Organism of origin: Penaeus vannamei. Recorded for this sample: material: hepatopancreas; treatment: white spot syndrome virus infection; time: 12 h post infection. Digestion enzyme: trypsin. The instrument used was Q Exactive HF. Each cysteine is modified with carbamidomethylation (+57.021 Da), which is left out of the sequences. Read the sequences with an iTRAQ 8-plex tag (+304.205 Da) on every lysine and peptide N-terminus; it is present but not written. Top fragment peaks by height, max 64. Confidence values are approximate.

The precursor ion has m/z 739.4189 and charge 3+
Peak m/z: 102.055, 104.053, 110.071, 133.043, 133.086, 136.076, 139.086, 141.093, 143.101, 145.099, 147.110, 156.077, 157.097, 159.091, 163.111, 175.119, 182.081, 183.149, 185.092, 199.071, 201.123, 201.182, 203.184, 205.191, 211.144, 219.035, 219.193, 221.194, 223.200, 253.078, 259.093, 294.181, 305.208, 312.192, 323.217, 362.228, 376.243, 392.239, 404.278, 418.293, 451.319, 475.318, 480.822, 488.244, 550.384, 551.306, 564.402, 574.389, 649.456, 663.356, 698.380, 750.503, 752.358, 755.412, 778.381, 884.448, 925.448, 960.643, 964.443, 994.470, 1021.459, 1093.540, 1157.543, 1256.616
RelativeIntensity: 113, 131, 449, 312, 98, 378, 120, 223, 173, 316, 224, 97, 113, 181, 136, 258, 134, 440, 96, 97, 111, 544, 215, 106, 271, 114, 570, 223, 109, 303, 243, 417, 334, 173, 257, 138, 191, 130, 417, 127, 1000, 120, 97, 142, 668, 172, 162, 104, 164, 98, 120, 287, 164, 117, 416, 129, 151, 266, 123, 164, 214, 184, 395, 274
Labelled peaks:
* 451.319 = y(1)
* 550.384 = y(2)
* 649.456 = y(3)
* 750.503 = y(4)
* 960.643 = y(6)
* 480.822 = y(6)²⁺
* 404.278 = b(1)
* 551.306 = b(2)
* 698.380 = b(3)
* 755.412 = b(4)
* 884.448 = b(5)
* 1157.543 = b(8)
* 1256.616 = b(9)
* 1093.540 = b(8)-CH4SO
* 294.181 = PLT-H2O internal
* 312.192 = PLT internal
* 102.055 = Imm-E
* 104.053 = Imm-M
Ranking: {"VM(ox)FGEGTDVPLTVVK": "99%"}
PTMs: oxidation on M2
Chemical formula: C86[13C]14H166N22[15N]2O29S
Mass error: -1.6 ppm
Explained intensity: 35%
Cleavages seen: 11 of 14
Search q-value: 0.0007
Protein match: Probable arginine--tRNA ligase, cytoplasmic (C7M84_018799, A0A423SGK5)
Location: 369-383
Protein's organism: Penaeus vannamei
Order not shown by the fragments: G6-D8, P10-L11